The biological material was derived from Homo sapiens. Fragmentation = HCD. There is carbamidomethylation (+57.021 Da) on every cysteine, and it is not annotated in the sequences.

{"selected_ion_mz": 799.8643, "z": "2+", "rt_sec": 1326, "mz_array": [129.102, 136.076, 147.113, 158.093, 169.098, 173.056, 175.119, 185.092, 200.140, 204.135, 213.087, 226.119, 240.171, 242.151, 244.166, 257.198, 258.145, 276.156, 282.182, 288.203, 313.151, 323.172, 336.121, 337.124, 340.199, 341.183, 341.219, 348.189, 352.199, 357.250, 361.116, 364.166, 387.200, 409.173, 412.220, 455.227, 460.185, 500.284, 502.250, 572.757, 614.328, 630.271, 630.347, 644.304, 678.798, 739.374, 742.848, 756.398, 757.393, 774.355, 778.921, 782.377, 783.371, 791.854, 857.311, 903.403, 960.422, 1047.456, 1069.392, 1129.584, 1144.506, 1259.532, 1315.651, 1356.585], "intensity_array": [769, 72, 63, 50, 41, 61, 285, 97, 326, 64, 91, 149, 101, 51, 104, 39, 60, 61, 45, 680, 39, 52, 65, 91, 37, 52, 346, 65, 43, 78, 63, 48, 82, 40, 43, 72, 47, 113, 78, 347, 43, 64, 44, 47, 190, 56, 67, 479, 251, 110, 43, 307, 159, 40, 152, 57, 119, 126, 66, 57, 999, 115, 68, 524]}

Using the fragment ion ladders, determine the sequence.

Given a precursor m/z of 799.8643 and a charge of 2+, the neutral mass equals 1597.714 Da.

Reading the y ions from the C-terminus, with water plus a proton (19.018) as the start:
y1 175.119: +156.101 = R
y2 288.203: +113.084 = L/I
y4 500.284: +212.081 = a mass that would fit D + P
y5 614.328: +114.044 = N
y6 774.355: +160.027 = C(+57.02)
y7 903.403: +129.048 = E
y8 960.422: +57.019 = G
y9 1047.456: +87.034 = S
y10 1144.506: +97.050 = P
y11 1259.532: +115.026 = D
y12 1356.585: +97.053 = P
Remaining mass between the last y ion and MH+: 242.14 = a mass that would fit E + L/I, or K + N

b series, read from the N-terminus, beginning at a proton (1.007):
b? 340.199: +339.192 = residues left unassigned
b? 455.227: +115.028 = D

Together the steps give (242.14 Da)PDPSGECN(212.081 Da)LR, with each open stretch written as its mass. L is written for L/I.

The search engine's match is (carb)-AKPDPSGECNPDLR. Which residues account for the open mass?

- (carb)-AK: calculated 242.138, observed 242.14
- PD: calculated 212.080, observed 212.081
Total: 1597.715 Da calculated, 1597.714 Da from the precursor.

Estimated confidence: very high
Identified fragments:
158.09	y1-NH3
175.12	y1
185.09	internal PS
213.09	internal PD
226.12	b2-NH3
288.20	y2
323.17	b3-NH3
340.20	b3
341.18	internal KPD
455.23	b4
500.28	y4
572.76	y10++
614.33	y5
630.27	y11++
678.80	y12++
742.85	y13++
774.36	y6
903.40	y7
960.42	y8
1047.46	y9
1144.51	y10
1259.53	y11
1356.59	y12